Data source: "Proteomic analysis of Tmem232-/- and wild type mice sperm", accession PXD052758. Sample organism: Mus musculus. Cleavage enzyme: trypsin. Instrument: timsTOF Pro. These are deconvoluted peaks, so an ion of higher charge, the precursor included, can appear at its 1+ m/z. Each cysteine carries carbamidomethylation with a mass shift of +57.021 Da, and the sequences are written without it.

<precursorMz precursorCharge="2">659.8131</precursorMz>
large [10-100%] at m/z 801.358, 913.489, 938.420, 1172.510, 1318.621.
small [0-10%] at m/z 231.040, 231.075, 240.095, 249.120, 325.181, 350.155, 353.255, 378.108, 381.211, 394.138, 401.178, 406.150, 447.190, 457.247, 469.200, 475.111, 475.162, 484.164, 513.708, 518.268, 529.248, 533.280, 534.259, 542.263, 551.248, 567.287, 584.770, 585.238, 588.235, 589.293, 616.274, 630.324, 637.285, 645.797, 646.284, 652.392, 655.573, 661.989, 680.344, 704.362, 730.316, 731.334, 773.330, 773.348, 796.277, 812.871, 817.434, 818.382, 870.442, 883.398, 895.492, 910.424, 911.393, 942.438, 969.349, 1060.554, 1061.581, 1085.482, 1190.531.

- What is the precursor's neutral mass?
  1317.612 Da = 2 × (m/z − 1.00728).

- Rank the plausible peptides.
  M(ox)E(-h2o)FPLNAHFSK
How sure: 90%
Competing matches: none

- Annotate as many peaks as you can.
  231.075 = a2, 381.211 = y3, 406.150 = b3, 457.247 = y8 2+, 518.268 = y4, 533.280 = int. PLNAH, 616.274 = b5, 730.316 = b6, 801.358 = b7, 895.492 = y8-H2O, 910.424 = a8, 913.489 = y8, 938.420 = b8, 1060.554 = y9, 1085.482 = b9, 1172.510 = b10, 1318.621 = parent

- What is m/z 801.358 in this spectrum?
  The ion at m/z 801.358 is b7, corresponding to the first 7 residues (MEFPLNA), charge 1+.